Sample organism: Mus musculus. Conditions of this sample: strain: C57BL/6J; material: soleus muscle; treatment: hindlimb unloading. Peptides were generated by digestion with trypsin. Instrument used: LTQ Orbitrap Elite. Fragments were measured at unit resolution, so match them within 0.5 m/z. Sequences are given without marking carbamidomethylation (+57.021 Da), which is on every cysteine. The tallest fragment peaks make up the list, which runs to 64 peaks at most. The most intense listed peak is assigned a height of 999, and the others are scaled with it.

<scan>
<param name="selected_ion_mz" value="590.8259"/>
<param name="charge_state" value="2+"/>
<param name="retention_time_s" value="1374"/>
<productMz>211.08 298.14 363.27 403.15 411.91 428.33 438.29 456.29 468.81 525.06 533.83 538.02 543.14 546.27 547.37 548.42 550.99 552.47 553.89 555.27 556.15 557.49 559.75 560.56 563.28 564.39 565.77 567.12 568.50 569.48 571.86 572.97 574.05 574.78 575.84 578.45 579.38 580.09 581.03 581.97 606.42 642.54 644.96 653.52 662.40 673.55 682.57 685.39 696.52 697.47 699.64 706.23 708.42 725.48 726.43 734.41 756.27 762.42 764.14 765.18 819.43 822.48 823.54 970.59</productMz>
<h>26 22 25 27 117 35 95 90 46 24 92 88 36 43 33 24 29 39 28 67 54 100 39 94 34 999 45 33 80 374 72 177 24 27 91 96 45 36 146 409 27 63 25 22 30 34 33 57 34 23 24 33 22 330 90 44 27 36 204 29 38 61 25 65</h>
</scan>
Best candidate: unassigned
Measured neutral mass: 1179.637 Da